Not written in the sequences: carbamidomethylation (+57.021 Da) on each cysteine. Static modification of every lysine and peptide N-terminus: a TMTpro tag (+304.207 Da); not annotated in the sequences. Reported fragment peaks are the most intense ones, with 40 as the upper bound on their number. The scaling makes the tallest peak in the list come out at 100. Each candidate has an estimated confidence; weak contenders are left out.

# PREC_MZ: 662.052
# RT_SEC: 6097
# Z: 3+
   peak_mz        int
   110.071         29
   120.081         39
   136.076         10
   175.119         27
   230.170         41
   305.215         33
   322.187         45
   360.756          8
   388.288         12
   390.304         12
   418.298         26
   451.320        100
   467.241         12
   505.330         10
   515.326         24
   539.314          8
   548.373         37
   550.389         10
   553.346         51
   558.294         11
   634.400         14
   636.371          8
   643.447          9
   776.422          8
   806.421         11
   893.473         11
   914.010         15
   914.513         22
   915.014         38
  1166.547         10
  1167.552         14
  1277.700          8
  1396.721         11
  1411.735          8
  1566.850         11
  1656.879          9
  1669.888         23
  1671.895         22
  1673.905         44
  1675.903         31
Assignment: ISMQELEELRK (firm)
PTMs: only the fixed ones; Chemical formula: C74[13C]14H152N18[15N]4O26S; Monoisotopic mass: 1983.1320 Da; Matched intensity: 25%; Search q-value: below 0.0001; Source protein: Gamma-tubulin complex component 2 (TUBGCP2, Q9BSJ2); Residues whose order the peaks leave open: Q4-E5, L6-E8, L9-R10
Ions assigned: 305.215 [whole tag]; 360.756 [y3 2+]; 390.304 [a1]; 418.298 [b1]; 451.320 [y1]; 505.330 [b2]; 636.371 [b3]; 893.473 [b5]; 1566.850 [y10]

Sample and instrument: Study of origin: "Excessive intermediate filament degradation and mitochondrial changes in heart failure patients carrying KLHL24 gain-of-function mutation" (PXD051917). Sample: Homo sapiens. Digestion of the proteins employed trypsin. These are HCD spectra acquired on Orbitrap Exploris 480.